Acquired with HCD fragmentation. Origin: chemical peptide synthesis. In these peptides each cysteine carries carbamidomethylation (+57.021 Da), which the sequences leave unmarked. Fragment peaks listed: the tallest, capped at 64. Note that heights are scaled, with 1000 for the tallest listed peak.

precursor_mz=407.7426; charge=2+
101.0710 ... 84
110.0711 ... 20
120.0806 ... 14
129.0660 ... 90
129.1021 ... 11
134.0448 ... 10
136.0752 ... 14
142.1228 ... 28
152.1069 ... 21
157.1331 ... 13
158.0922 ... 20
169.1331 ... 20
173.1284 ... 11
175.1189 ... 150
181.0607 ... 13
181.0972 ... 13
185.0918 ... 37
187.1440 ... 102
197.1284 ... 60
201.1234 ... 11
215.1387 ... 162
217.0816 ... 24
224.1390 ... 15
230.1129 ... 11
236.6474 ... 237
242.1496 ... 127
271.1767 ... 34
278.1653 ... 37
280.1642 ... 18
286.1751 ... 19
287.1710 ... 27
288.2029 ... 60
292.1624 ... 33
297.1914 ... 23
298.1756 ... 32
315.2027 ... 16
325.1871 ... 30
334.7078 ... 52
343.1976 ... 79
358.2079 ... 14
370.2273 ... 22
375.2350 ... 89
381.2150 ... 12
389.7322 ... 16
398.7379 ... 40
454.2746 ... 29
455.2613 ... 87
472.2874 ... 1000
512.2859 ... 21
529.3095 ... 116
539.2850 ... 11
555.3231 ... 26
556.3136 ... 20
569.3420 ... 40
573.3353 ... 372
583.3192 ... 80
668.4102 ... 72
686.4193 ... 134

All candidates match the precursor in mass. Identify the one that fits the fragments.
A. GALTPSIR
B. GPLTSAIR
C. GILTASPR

Choice A (GALTPSIR). The b and y ions that match come to 11 for A, 2 for B and 1 for C.

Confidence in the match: very strong, 99%
Assigned peaks:
y1	175.1189
y2	288.2029
y3	375.2350
y4	472.2874
y4²⁺	236.6474
y5	573.3353
y5²⁺	287.1710
y6	686.4193
b2	129.0660
b3	242.1496
b4	343.1976
y1-NH3	158.0922
y2-NH3	271.1767
y3-NH3	358.2079
y4-H2O	454.2746
y4-NH3	455.2613
y5-H2O	555.3231
y5-NH3	556.3136
y5-H2O²⁺	278.1653
y6-H2O	668.4102
y6-H2O²⁺	334.7078
y7-H2O²⁺	370.2273
b3-H2O	224.1390
b4-H2O	325.1871
a2	101.0710
a4	315.2027
precursor-H2O²⁺	398.7379
internal SI-CO	173.1284
internal PS	185.0918
internal LT-CO	187.1440
internal LT-H2O	197.1284
internal SI	201.1234
internal LT	215.1387
internal PSI-H2O	280.1642
internal ALT	286.1751
internal PSI	298.1756